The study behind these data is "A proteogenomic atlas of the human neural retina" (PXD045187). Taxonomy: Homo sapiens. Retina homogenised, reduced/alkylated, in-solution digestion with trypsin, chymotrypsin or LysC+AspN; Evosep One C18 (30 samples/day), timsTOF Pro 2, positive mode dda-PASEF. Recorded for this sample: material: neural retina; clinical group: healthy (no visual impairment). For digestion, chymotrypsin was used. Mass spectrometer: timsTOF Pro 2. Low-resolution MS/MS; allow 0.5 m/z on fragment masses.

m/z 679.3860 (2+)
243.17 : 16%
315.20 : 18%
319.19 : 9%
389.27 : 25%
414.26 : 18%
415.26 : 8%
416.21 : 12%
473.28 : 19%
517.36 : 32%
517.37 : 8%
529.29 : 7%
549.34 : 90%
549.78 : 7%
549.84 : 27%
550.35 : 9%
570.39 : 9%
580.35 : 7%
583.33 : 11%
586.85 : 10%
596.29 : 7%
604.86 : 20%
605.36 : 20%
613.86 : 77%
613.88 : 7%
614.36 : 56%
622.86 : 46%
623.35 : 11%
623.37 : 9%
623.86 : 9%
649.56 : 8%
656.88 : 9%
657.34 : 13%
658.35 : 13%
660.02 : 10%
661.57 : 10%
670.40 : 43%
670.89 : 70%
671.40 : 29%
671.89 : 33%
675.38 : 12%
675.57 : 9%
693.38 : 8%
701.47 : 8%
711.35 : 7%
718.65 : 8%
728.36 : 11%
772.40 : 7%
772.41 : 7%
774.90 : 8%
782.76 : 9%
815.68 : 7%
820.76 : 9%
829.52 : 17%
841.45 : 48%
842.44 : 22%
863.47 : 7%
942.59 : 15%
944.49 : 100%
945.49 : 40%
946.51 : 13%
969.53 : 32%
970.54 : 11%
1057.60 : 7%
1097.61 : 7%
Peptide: KGDDLQAIKKEL
Probability correct: 99%
Could also be: none close
PTMs: none
Theoretical neutral mass: 1356.7613 Da
Mass error: -2.8 ppm
Matched intensity: 40%
Bond coverage: 10 of 11
Taxon: Homo sapiens
Observed mass: 1356.757 Da
Peaks accounted for: b10++ at 549.34, b11++ at 613.86, b8 at 841.45, parent-H2O++ at 670.40, b9 at 969.53, y4 at 517.36, y3 at 389.27, b8 13C at 842.44, y7 at 829.52, y2-H2O at 243.17, y8 at 942.59, b6 at 657.34, b4 at 416.21, b7 at 728.36, b9 13C at 970.54, y10++ at 586.85, y6 at 701.47, b7-NH3 at 711.35, y9 at 1057.60, b5 at 529.29, b10 at 1097.61